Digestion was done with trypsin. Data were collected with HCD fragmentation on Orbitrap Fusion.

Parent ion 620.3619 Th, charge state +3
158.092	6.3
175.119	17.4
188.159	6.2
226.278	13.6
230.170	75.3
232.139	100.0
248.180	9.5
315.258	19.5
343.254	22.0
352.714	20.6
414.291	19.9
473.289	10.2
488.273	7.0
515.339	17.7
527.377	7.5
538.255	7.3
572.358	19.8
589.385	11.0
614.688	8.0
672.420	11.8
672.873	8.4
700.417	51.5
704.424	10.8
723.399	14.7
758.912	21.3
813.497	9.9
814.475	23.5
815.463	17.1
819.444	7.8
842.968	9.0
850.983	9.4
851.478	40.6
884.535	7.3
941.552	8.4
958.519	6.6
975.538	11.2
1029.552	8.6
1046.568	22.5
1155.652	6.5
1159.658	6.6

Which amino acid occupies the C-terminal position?
It is arginine (R).

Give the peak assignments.
y1 +R	175.119
y2 +G	232.139
y4 +K(tmt)D	704.424
y4^2	352.714
y5 +D	819.444
y7 +GV	975.538
y7^2	488.273
y8 +A	1046.568
y9 +I	1159.658
y11^2 +GQ	672.873
y12^2 +T	723.399
y13^2 +A	758.912
b1 +(tmt)-I	343.254
b2 +A	414.291
b3 +T	515.339
b4 +G	572.358
b5 +Q	700.417
b6 +I	813.497
b7 +A	884.535
b8 +G	941.552
b10 +VD	1155.652
b12^2 +K(tmt)D	814.475
y1-NH3	158.092
y7-NH3	958.519
y8-NH3	1029.552
a1	315.258
a5	672.420
precursor-NH3^3	614.688
internal-DK(tmt)	473.289
tag ion	230.170

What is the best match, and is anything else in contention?
(tmt)-IATGQIAGVDK(tmt)DGR (very high, 99%)

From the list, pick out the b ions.
b1, b2, b3, b4, b5, b6, b7, b8, b10 and b12.

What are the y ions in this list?
y1, y2, y4, y5, y7, y8, y9, y11, y12 and y13.

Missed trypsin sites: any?
1 skipped, after K11.